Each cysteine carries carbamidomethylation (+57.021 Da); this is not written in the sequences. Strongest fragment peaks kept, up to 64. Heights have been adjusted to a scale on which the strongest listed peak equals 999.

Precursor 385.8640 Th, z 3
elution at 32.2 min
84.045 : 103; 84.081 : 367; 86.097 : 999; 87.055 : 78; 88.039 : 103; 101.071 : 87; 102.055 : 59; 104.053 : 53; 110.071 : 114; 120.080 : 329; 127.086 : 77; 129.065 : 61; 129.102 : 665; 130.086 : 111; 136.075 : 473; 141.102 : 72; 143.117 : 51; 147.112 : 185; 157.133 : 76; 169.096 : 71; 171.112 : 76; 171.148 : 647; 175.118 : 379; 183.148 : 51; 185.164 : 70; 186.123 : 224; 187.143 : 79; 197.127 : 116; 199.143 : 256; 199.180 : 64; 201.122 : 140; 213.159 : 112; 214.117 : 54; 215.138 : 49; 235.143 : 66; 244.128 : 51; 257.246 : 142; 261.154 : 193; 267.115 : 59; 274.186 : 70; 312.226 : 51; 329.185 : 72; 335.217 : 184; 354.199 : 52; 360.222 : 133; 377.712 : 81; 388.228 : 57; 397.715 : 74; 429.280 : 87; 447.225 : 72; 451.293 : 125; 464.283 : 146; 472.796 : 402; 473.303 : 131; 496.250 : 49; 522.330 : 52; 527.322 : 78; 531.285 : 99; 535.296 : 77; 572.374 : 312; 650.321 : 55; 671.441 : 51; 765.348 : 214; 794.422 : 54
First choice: VYKDDFNVR 99%
Mods: none
Formula: C52H78N14O16
Mass error: -1.6 ppm
Bond coverage: 7 of 8
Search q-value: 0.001
Source protein: Galactocerebrosidase (GALC, A0A671XEL4)
Position in protein: 489-497
Species: Sparus aurata
Observed mass: 1154.570 Da
Residues the ladder does not order: V1-Y2
Annotation:
175.118,y1
274.186,y2
388.228,y3
535.296,y4
650.321,y5
765.348,y6
447.225,y7^2+
235.143,a2
84.081,imm K-17
87.055,imm N
88.039,imm D
120.080,imm F
136.075,imm Y

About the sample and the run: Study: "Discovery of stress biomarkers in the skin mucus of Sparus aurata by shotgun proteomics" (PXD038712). The sample was prepared from Sparus aurata. Experimental condition: material: skin mucus; treatment: hypoxia. The protease used was trypsin. Spectra were acquired on Q Exactive.